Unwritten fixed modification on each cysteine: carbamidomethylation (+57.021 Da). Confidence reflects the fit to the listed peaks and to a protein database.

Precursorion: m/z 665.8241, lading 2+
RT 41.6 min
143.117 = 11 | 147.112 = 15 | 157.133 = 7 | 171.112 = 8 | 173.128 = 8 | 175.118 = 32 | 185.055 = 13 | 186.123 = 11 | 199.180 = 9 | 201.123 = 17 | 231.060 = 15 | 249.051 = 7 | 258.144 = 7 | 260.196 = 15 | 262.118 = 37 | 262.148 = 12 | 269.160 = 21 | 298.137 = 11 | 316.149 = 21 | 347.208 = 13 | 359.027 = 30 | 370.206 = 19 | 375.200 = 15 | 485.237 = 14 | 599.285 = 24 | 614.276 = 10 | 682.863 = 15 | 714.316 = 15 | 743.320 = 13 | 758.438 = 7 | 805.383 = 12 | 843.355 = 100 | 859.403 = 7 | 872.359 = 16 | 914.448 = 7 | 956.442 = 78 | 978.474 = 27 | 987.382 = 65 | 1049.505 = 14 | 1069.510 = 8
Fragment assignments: 175.118 -> y1 +R, 262.148 -> y2 +S, 599.285 -> y5 +AHE, 714.316 -> y6 +D, 843.355 -> y7 +E, 956.442 -> y8 +I, 262.118 -> b3 +GGF, 375.200 -> b4 +L, 1069.510 -> b10, 347.208 -> a4
Proposed peptide: GGFLIEDAHESR
Posterior probability: 0.99
Molecular formula: C57H87N17O20; Monoisotopic mass: 1329.6313 Da; Mass error: +1.7 ppm; Matched intensity: 42%; Backbone bonds with an ion: 7 of 11; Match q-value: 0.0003; Neutral mass: 1329.634 Da; Order not fixed by the main ion series: G1-F3, A8-E10
Another precursor seems to contribute: DDLDEEEDTHL, charge 2, m/z 665.77; its peaks: 231.060 -> b2, 269.160 -> y2, 370.206 -> y3, 485.237 -> y4, 614.276 -> y5, 743.320 -> y6, 872.359 -> y7, 987.382 -> y8

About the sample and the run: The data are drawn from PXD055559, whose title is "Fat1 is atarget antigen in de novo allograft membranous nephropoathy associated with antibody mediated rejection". The specimen is from Homo sapiens. Conditions of this sample: material: kidney allograft glomeruli (laser-microdissected, FFPE). Enzyme used for proteolysis: trypsin. Which instrument? Q Exactive.